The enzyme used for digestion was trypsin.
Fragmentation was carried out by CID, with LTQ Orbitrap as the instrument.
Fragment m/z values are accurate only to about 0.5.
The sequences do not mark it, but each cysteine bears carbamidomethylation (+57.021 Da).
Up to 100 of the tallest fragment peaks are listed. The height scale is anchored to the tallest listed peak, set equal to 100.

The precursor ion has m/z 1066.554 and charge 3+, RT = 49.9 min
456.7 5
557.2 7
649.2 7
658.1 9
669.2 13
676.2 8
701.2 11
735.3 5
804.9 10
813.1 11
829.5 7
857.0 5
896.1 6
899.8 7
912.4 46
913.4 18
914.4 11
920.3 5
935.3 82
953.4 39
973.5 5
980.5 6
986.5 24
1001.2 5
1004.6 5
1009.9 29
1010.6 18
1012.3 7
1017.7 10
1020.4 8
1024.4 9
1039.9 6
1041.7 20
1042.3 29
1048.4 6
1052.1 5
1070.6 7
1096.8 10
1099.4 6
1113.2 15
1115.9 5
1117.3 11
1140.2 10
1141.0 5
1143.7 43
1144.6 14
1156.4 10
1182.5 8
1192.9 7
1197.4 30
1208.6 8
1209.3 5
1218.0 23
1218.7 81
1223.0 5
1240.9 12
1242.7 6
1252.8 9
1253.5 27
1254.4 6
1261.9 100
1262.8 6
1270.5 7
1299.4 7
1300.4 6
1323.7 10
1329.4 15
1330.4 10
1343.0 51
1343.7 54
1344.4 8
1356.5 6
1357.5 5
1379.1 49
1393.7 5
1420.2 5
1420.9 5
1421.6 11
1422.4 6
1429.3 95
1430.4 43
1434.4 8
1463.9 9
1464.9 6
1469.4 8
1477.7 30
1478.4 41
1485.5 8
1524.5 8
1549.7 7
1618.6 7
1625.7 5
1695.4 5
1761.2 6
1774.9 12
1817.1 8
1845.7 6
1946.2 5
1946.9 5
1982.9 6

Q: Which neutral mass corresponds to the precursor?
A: In daltons, 3196.640, from (m/z − 1.00728) × 3.

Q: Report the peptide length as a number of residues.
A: It has 30 residues.

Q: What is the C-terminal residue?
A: K, that is, lysine.

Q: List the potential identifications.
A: GIAVTAYSPLGSPDRPYAKPEDPVVMEIPK
Conf.: confident, 99%
Also possible: none found

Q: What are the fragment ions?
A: 456.7: y8++, 658.1: b7-H2O, 676.2: b7, 857.0: y15++, 912.4: y8, 913.4: y8 isotope, 935.3: y16++, 953.4: y26+++, 973.5: b10, 986.5: y27+++, 1009.9: y28+++, 1099.4: b12-H2O, 1113.2: y20++, 1117.3: b12, 1143.7: b22++, 1156.4: y10, 1218.0: y22++, 1252.8: y23-H2O++, 1253.5: y11, 1254.4: y11 isotope, 1261.9: y23++, 1329.4: b14, 1330.4: b14 isotope, 1343.0: y24++, 1356.5: b26++, 1379.1: y25++, 1421.6: b27++, 1429.3: y26++, 1477.7: b28++, 1485.5: b15

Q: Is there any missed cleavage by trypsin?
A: There are none.

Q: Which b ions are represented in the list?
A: b7, b10, b12, b14, b15, b22, b26, b27 and b28.